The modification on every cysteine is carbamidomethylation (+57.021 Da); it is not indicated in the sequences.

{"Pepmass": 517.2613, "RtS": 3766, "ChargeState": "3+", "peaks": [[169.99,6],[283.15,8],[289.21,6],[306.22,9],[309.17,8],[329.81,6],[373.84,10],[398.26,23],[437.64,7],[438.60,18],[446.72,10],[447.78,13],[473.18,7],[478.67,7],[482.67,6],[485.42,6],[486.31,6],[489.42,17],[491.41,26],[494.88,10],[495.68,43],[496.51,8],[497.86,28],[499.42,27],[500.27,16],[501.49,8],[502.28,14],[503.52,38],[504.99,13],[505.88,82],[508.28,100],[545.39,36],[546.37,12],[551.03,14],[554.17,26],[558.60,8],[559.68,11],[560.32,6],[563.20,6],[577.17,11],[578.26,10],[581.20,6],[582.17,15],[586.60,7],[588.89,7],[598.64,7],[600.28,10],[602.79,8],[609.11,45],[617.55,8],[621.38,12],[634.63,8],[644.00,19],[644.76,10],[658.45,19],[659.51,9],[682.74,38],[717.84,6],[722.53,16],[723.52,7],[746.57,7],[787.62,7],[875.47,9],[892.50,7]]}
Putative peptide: WFKN(+0.98)GEEIFPGPK (good)
Elemental formula: C75H104N16O20
Explained intensity: 29%
Bond coverage: 7 of 12
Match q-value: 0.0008
Marked peaks: 398.26 y4; 545.39 y5; 658.45 y6; 329.81 y6++; 787.62 y7; 609.11 y11++; 682.74 y12++; 289.21 b4++; 892.50 b7; 446.72 b7++; 503.52 b8++; 283.15 y3-H2O; 560.32 b4-NH3; 306.22 a2; 577.17 b9++ or b4; 546.37 y5 isotope; 659.51 y6 isotope

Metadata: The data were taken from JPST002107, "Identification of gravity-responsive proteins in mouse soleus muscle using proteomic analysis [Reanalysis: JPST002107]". The biological source of the sample is Mus musculus. Proteins were subjected to digestion with trypsin. Mass spectrometer: LTQ Orbitrap Elite. The fragment scans are low resolution (about ±0.5 m/z).